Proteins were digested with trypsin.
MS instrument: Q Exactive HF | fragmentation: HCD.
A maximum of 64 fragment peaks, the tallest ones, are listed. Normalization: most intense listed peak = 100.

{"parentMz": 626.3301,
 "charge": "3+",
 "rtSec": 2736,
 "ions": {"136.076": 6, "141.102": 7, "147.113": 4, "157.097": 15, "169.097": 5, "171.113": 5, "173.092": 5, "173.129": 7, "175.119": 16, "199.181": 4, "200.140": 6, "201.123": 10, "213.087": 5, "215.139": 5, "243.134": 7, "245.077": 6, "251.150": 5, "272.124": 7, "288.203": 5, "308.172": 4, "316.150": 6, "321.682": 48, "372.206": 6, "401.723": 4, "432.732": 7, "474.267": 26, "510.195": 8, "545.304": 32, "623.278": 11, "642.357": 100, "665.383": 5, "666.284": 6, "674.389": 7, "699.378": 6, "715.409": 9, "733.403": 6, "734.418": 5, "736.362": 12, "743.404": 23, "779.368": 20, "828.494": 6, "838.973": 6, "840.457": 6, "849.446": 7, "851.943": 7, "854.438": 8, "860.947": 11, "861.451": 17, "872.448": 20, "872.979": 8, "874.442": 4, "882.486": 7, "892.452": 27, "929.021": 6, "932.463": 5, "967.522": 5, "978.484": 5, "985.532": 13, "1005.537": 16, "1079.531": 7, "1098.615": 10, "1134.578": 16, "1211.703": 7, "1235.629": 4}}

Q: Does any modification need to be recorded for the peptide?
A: No reportable modification.

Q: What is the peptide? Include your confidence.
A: GVDEAGHLLLETPAGLER
Reliability: confident

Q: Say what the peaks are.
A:
y1 +R: 175.119
y4 +GLE: 474.267
y5 +A: 545.304
y6 +P: 642.357
y6²⁺: 321.682
y7 +T: 743.404
y7²⁺: 372.206
y8 +E: 872.448
y9 +L: 985.532
y10 +L: 1098.615
y11 +L: 1211.703
y16²⁺: 860.947
b2 +GV: 157.097
b3 +D: 272.124
b7: 666.284
b8 +L: 779.368
b9 +L: 892.452
b10 +L: 1005.537
b11 +E: 1134.578
b12 +T: 1235.629
b17²⁺: 851.943
y8-H2O: 854.438
y9-H2O: 967.522
b9-H2O: 874.442
internal PA-CO: 141.102
internal PA: 169.097
internal GL: 171.113
internal LE-CO: 215.139
internal LE: 243.134
internal DE: 245.077
internal HL: 251.150
internal GHL: 308.172
y16²⁺ 13C: 861.451

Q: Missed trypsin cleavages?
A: None present.

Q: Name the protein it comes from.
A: biotin--[biotin carboxyl-carrier protein] ligase (birA, Q0KFD4), residues 272 to 289 (other genes whose proteins hold it: 1).

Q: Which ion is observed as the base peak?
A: Ion: y6. m/z: 642.357. Corresponds to the last 6 residues (PAGLER), charge 1+.